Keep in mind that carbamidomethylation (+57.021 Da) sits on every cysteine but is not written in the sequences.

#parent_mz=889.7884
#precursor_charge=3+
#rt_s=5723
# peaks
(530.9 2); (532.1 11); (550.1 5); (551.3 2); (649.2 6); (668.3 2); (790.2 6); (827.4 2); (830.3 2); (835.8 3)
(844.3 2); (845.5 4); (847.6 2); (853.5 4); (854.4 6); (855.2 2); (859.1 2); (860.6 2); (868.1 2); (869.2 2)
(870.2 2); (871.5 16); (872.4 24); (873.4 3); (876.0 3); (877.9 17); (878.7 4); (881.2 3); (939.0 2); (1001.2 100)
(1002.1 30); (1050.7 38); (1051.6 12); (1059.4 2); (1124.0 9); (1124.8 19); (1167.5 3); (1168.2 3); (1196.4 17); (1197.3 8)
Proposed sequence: EFGSFVPILVLTTESEQSKVDEGR
Confidence: 90%
Chemical formula: C118H187N29O41; Cleavages seen: 5 of 23; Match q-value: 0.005; From protein: Uncharacterized protein BB0570 (BB0570, Q0MYS3); Species: Borreliella burgdorferi; Measured neutral mass: 2666.343 Da; Order taken from the database: E1-F2, P7-R24
Labelled peaks: y18++ = 1001.2, y19++ = 1050.7, y22++ = 1196.4, y20++ = 1124.0, b6-H2O = 649.2, y21++ = 1167.5

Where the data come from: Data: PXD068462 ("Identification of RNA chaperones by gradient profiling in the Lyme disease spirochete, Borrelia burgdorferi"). The sample comes from Borreliella burgdorferi. Gradient profiling of Borrelia burgdorferi lysate on a glycerol gradient to find RNA-binding proteins that co-sediment with small RNAs and nascent mRNAs. Proteins in each gradient fraction of one lysate were identified by label-free LC-MS/MS; candidate proteins were then tested for RNA chaperone activity in vitro. Recorded for this sample: run type: fraction series; strain: B31-5A4; material: cell lysate; medium: BSK-II medium; extract: glycerol gradient 10-40% fraction; fraction: fraction 4. Protease: trypsin. Acquisition details: instrument LTQ Orbitrap Velos, fragmentation CID. Low-resolution MS/MS; allow 0.5 m/z on fragment masses.